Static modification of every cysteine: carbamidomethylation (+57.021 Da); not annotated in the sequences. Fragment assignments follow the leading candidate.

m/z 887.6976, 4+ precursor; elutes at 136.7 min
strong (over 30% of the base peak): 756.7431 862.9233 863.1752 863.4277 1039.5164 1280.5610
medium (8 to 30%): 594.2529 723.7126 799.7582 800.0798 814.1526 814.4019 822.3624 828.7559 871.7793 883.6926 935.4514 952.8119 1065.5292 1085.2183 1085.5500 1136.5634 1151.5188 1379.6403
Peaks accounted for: {"1280.5610": "y11", "863.1752": "y31^4+i", "863.4277": "y31^4+2i", "756.7431": "b21^3", "862.9233": "y31^4", "1151.5188": "y10", "723.7126": "b20^3", "828.7559": "b23^3", "871.7793": "b24^3", "799.7582": "b22^3", "822.3624": "y7", "935.4514": "y8", "1136.5634": "b10", "1379.6403": "y12", "1065.5292": "b9", "594.2529": "y5"}
Possible peptides:
  VPVHFINEEAPVKKGGEISHVESEIEVSCEAK	90%
PTMs: only the fixed ones; Molecular formula: C155H247N41O52S; Precursor mass error: -1.5 ppm; Cleavages seen: 10 of 31; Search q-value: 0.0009; Source protein: Large ribosomal subunit protein bL25 (rplY, Q88PX7); Location: 106-137; Measured neutral mass: 3546.761 Da

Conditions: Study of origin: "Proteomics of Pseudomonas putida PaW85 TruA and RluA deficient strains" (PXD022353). Sample species: Pseudomonas putida KT2440. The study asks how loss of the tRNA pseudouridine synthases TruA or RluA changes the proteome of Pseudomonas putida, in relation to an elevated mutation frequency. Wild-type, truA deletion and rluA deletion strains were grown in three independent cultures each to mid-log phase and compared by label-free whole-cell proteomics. Peptides were produced with trypsin as the protease. Acquisition instrument: LTQ Orbitrap XL.